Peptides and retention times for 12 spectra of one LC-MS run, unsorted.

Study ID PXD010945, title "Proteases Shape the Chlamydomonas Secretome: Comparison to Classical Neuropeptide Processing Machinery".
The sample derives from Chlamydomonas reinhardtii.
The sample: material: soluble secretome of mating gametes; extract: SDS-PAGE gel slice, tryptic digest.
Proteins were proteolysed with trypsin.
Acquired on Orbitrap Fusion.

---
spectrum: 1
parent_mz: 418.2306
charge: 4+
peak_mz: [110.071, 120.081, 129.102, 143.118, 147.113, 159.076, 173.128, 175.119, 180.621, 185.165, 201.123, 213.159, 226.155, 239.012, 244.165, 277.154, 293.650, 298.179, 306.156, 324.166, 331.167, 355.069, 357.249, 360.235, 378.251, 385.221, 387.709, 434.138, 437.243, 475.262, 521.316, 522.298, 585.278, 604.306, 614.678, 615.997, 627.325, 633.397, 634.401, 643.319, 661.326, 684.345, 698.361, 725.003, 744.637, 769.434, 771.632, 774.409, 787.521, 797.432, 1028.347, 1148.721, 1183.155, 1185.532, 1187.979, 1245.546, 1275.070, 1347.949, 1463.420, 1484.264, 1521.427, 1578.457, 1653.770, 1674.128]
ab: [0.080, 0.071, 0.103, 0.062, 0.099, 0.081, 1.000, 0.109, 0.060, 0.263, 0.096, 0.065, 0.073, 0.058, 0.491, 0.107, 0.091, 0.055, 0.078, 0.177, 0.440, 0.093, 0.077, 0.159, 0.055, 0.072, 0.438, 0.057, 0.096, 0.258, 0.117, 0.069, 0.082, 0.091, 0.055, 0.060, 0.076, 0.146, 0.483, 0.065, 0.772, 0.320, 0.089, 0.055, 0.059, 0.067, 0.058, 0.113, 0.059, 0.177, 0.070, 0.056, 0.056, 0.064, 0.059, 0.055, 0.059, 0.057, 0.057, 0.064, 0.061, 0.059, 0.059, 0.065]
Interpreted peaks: y1 (175.119), y3 (360.235), y3++ (180.621), y4 (475.262), y5 (604.306), y6 (661.326), y6++ (331.167), y7 (774.409), y7++ (387.709), y8++ (437.243), y10++ (522.298), b3 (324.166), b6 (627.325), b7 (684.345), b8 (797.432), y5-H2O++ (293.650), y6-H2O (643.319), b3-H2O (306.156), a8 (769.434), LV-CO internal (185.165), LV internal (213.159), imm H (110.071), imm F (120.081)
What it could be:
1) VSHVGFGLVLGEDGKR 0.99
tR = 76.0 min

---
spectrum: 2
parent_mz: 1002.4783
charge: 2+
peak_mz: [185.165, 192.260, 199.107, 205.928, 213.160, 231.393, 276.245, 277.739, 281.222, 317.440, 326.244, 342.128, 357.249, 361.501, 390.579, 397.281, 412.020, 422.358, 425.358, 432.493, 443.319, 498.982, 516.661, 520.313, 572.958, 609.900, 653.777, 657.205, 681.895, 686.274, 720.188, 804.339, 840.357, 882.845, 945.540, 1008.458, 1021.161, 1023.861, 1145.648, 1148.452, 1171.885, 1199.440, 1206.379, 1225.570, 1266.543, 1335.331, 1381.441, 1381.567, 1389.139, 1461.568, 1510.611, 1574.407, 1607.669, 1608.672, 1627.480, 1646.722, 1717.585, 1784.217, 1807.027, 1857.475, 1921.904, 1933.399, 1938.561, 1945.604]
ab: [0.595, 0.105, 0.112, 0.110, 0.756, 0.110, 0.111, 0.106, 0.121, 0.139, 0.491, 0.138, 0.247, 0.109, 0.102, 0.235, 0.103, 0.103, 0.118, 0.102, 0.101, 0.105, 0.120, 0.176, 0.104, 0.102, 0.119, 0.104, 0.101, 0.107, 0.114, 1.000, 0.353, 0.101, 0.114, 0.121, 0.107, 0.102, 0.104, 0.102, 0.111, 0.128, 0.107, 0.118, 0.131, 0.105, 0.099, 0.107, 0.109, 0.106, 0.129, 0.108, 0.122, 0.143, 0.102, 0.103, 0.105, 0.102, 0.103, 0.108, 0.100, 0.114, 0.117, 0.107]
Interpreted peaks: y3 (357.249), y4 (520.313), y10 (1008.458), y12 (1266.543), y13 (1381.567), y14 (1510.611), y15 (1607.669), y15++ (804.339), b2 (213.160), b3 (326.244), b4 (397.281), a2 (185.165), PED internal (342.128), y15 13C (1608.672)
What it could be:
1) VIIAPEDEEGGDSGDYPLK 0.99
tR = 75.3 min

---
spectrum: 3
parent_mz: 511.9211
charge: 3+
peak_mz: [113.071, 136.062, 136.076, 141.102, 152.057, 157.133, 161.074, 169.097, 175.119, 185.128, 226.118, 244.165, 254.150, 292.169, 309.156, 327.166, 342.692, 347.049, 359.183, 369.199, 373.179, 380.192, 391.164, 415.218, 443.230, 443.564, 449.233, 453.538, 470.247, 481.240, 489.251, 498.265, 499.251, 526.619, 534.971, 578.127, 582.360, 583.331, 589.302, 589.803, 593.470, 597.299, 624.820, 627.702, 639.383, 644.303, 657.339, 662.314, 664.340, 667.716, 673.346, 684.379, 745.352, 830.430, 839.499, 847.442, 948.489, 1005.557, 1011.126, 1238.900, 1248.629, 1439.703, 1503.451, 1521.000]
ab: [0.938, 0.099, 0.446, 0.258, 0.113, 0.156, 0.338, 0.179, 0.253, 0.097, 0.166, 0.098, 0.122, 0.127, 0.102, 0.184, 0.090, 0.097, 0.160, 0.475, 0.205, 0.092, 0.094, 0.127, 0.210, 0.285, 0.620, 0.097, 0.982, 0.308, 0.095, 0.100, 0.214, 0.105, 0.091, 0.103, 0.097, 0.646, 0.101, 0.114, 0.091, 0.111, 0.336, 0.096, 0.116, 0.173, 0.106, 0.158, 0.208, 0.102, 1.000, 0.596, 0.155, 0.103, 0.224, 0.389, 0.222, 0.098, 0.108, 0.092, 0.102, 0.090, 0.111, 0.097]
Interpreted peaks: y1 (175.119), y3 (369.199), y4 (470.247), y5 (583.331), y5++ (292.169), y6 (684.379), y6++ (342.692), y7 (847.442), y8 (948.489), y11++ (589.302), y12 (1248.629), y12++ (624.820), y13++ (673.346), y13+++ (449.233), y7-H2O++ (415.218), y13-H2O++ (664.340), a2 (161.074), PA-CO internal (141.102), PA internal (169.097), PAG internal (226.118), PAGT internal (327.166), PAGTAT internal (499.251), imm Y (136.076), y11++ 13C (589.803)
What it could be:
1) GMPAGTATYTLTGHR 0.99
tR = 56.9 min

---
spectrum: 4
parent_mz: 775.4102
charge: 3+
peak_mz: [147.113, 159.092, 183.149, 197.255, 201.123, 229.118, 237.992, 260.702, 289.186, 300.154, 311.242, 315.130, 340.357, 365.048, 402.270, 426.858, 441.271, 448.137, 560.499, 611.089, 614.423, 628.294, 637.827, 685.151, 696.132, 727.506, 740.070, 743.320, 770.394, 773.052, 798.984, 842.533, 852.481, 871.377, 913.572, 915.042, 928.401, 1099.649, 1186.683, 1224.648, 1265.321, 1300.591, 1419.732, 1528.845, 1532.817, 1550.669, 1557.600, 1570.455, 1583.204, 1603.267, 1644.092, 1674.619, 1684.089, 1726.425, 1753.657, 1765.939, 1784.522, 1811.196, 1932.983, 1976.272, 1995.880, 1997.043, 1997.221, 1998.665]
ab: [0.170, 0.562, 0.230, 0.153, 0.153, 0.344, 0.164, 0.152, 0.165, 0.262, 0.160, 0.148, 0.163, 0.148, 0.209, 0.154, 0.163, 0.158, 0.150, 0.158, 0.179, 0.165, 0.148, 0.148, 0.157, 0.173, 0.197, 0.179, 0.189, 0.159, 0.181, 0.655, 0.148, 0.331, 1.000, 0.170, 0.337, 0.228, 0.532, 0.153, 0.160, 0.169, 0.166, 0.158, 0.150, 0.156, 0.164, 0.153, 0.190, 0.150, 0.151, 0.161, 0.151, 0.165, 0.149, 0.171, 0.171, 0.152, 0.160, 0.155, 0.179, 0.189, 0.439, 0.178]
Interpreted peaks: y1 (147.113), y3 (289.186), y4 (402.270), y6 (614.423), y7 (727.506), y8 (842.533), y9 (913.572), y10 (1099.649), y11 (1186.683), b2 (229.118), b3 (300.154), b7 (628.294), b8 (743.320), b10 (871.377), b11 (928.401), a2 (201.123), DAAG internal (315.130), DLIV internal (441.271), imm W (159.092)
What it could be:
1) IDAAGAEDGAGPISWADLIVLAAK 0.99
tR = 126.8 min

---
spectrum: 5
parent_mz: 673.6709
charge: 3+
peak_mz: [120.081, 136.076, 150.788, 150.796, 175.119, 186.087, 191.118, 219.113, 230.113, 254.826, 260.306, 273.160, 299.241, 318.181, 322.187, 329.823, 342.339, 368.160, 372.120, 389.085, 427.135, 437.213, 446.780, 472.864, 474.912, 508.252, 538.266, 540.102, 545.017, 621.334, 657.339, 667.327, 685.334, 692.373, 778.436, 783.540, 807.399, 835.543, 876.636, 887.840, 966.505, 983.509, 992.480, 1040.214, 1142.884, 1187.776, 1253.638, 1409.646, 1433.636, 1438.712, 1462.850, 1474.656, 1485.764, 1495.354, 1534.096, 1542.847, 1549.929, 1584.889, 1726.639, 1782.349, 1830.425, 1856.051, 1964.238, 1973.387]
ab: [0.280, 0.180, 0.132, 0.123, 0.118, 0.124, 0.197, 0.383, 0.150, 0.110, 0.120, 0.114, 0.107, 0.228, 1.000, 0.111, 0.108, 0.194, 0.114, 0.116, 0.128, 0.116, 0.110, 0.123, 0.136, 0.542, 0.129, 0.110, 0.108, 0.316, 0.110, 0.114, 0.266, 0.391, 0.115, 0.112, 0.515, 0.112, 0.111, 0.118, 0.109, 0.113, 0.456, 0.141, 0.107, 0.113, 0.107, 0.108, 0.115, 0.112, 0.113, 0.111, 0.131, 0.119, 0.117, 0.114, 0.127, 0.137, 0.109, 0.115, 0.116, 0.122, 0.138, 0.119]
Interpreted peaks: y1 (175.119), y2 (322.187), y3 (437.213), y4 (508.252), y5 (621.334), y6 (692.373), y7 (807.399), y9 (992.480), b2 (219.113), b3 (318.181), b6 (685.334), b6-H2O (667.327), a2 (191.118), a6 (657.339), QG internal (186.087), TQ internal (230.113), FGY internal (368.160), imm F (120.081), imm Y (136.076)
What it could be:
1) FAVFGYITQGQDALADFR 0.99
tR = 117.3 min

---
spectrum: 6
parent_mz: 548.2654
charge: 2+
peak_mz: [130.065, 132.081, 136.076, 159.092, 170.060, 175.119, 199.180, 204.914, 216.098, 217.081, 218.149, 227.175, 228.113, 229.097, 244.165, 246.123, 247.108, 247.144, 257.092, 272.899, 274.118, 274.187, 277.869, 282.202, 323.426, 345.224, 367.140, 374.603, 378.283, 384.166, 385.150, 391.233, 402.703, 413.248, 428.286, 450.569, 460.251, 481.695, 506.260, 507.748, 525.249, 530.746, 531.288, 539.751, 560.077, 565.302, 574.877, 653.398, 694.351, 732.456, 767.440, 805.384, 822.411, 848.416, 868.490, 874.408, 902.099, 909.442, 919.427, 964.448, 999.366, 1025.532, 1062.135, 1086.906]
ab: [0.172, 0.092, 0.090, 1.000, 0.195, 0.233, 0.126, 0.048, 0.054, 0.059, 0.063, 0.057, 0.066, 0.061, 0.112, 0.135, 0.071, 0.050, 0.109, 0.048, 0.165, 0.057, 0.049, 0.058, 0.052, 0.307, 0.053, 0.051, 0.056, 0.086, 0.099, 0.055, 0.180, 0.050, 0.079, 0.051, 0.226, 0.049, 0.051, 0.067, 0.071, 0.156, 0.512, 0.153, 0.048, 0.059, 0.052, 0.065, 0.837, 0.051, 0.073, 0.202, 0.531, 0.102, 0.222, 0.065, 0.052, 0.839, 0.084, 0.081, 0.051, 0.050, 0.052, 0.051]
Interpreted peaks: y1 (175.119), y2 (274.187), y3 (345.224), y4 (460.251), y5 (531.288), y6 (694.351), y7 (822.411), y8 (909.442), b2 (274.118), y7-NH3 (805.384), y7-H2O++ (402.703), b3-H2O (384.166), b3-NH3 (385.150), a2 (246.123), p-NH3++ (539.751), SQ internal (216.098), imm Y (136.076), imm W (159.092)
What it could be:
1) WSQYADAVR 0.99
Likely co-fragmented peptide: ILTGGPQPIAK [z=2] - y2 (218.149), b2 (227.175), y4 (428.286), y6 (653.398), y8 (767.440), y9 (868.490)
tR = 50.2 min

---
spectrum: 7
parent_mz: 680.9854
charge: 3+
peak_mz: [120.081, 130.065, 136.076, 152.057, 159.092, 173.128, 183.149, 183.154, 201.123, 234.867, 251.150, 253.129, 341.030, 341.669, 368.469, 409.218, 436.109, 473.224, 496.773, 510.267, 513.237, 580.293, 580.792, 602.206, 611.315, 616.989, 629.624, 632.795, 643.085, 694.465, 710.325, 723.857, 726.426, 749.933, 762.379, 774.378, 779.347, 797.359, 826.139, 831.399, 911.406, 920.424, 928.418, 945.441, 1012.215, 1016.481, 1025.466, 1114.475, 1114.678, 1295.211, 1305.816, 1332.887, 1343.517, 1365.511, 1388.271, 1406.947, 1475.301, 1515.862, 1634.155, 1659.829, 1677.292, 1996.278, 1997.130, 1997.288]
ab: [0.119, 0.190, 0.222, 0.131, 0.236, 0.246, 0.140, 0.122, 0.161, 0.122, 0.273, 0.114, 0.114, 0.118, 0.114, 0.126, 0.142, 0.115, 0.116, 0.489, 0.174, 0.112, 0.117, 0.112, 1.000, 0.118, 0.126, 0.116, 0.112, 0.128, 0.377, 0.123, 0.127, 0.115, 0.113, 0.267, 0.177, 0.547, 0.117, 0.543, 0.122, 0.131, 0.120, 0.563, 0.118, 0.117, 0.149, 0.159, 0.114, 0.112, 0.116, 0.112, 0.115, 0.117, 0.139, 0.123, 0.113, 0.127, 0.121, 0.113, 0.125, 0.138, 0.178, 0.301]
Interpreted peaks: y3 (409.218), y4 (510.267), y5 (611.315), y6 (774.378), y7 (831.399), y8 (945.441), y8++ (473.224), y9 (1016.481), b2 (251.150), b6 (710.325), b7 (797.359), b9 (1025.466), b9++ (513.237), y8-NH3 (928.418), y10-NH3 (1114.475), b7-H2O (779.347), SL-CO internal (173.128), SL internal (201.123), imm F (120.081), imm Y (136.076), imm W (159.092)
What it could be:
1) LHSEGWSLDANGYTTSFR 0.99
tR = 86.1 min

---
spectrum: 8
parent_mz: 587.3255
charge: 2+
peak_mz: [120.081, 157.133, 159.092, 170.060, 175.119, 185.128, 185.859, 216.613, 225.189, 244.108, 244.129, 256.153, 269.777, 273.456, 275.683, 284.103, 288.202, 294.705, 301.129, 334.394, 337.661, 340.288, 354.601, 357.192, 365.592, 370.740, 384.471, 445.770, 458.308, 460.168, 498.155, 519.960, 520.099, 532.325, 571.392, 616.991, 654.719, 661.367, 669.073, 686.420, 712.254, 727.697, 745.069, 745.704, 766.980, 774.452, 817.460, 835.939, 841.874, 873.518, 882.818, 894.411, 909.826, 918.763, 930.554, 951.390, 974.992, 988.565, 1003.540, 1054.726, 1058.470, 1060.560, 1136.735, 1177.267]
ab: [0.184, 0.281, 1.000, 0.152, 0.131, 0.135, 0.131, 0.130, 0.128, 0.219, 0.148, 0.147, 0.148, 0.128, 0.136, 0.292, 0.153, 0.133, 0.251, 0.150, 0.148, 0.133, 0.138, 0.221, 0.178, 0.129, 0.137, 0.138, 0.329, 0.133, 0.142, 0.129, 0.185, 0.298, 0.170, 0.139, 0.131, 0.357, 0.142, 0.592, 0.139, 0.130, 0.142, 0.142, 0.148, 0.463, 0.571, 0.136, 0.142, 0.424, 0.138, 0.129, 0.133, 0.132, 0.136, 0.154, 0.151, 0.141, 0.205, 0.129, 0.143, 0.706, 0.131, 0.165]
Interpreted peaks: y1 (175.119), y2 (288.202), y4 (458.308), y5 (571.392), y6 (686.420), y7 (817.460), y8 (1003.540), y9 (1060.560), b3 (357.192), imm W (159.092)
What it could be:
1) IGWMDIVALR 0.99
tR = 114.8 min

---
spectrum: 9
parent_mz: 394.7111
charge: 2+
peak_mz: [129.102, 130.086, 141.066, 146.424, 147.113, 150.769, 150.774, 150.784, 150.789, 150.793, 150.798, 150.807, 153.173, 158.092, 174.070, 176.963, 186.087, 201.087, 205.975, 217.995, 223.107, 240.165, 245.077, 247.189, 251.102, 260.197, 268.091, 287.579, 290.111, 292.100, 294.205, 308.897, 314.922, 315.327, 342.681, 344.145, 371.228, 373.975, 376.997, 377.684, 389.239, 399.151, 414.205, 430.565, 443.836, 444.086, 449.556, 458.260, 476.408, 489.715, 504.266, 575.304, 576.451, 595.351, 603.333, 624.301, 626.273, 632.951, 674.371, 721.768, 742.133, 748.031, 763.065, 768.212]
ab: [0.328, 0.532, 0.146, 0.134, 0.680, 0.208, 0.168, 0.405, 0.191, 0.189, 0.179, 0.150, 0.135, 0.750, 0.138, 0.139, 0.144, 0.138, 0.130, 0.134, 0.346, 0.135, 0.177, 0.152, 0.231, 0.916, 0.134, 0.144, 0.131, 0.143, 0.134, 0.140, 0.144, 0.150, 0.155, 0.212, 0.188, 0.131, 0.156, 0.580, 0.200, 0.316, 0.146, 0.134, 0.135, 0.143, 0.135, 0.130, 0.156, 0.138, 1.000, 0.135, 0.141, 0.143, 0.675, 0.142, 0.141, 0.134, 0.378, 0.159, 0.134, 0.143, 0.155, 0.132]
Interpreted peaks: y1 (147.113), y2 (260.197), y3 (389.239), y4 (504.266), y5 (603.333), y6 (674.371), b2 (186.087), y1-H2O (129.102), y1-NH3 (130.086), y3-H2O (371.228), b6-H2O (624.301), a2 (158.092), VDE internal (344.145)
What it could be:
1) NAVDELK 0.99
tR = 33.9 min

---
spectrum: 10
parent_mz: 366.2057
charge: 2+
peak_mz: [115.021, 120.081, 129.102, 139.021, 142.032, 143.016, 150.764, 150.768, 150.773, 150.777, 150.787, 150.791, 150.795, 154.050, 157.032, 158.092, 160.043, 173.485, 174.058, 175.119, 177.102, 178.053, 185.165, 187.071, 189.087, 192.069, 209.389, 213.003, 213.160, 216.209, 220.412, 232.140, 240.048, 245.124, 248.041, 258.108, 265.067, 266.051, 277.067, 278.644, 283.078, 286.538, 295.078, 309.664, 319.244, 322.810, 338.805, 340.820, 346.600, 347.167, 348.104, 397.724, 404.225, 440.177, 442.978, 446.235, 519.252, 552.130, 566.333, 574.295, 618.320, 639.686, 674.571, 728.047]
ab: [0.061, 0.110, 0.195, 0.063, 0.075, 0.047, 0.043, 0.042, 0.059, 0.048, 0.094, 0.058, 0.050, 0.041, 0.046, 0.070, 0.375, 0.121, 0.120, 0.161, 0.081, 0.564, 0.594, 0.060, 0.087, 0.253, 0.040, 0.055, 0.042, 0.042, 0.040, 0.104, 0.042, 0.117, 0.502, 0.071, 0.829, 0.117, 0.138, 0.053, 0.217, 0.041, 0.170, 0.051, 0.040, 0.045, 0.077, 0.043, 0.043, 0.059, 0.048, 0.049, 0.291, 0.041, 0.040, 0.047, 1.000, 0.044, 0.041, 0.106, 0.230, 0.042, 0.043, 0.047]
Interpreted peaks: y1 (175.119), y4 (404.225), y5 (519.252), y6 (618.320), y6++ (309.664), b2 (213.160), y1-NH3 (158.092), y2-NH3 (245.124), a2 (185.165), DAA internal (258.108)
What it could be:
1) LVDAASR 0.95
tR = 17.9 min

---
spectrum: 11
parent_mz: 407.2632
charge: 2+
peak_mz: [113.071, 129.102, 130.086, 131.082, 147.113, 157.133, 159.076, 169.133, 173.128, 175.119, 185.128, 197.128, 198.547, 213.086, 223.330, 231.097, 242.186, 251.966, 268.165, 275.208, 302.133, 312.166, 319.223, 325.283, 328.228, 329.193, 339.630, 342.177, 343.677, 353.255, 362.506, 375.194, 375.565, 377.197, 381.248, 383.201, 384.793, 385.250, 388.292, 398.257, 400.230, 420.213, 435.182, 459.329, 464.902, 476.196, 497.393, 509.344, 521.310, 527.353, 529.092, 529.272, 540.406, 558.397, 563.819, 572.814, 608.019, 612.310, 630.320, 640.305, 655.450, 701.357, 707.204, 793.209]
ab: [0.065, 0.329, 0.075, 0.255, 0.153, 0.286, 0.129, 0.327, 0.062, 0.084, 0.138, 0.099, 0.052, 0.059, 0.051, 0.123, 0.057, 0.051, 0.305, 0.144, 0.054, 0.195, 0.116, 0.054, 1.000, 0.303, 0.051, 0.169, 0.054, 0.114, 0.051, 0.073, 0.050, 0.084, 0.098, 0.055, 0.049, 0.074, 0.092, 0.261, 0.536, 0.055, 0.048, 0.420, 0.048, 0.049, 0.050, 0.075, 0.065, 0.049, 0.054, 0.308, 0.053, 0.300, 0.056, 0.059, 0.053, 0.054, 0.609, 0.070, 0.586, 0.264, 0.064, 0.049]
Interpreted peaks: y1 (147.113), y2 (275.208), y3 (388.292), y4 (459.329), y5 (558.397), y6 (655.450), y6++ (328.228), b2 (159.076), y1-H2O (129.102), y1-NH3 (130.086), b6-H2O (521.310), a2 (131.082), p-H2O++ (398.257), PVA internal (268.165), PVAI internal (381.248), PVAIK internal (509.344)
What it could be:
1) GTPVAIKK 0.99
tR = 21.8 min

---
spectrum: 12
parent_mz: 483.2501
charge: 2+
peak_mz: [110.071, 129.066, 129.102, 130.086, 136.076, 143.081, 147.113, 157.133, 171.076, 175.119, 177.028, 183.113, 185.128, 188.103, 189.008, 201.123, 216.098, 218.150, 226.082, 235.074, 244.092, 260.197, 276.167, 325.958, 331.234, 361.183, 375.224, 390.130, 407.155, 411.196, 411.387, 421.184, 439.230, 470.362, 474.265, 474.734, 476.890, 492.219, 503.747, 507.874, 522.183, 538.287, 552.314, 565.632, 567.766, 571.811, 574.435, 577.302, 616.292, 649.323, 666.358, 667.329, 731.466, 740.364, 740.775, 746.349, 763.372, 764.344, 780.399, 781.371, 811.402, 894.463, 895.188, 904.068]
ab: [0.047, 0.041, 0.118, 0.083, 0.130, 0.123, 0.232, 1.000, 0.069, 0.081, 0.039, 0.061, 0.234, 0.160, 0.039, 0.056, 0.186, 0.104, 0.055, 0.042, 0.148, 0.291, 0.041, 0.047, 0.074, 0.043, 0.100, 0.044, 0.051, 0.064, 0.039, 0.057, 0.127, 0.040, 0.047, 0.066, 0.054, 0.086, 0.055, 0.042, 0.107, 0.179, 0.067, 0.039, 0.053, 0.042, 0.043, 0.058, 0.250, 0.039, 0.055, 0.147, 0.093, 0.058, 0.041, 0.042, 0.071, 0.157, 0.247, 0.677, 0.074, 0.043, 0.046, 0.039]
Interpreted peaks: y1 (147.113), y2 (260.197), y3 (375.224), y4 (538.287), y5 (667.329), y6 (781.371), y7 (894.463), b2 (185.128), y1-H2O (129.102), y1-NH3 (130.086), y5-H2O (649.323), y6-NH3 (764.344), a2 (157.133), p-NH3++ (474.734), NE-CO internal (216.098), NE-H2O internal (226.082), NE internal (244.092), NEY internal (407.155), NEYD internal (522.183), imm Y (136.076)
What it could be:
1) ALNEYDIK 0.99
tR = 48.3 min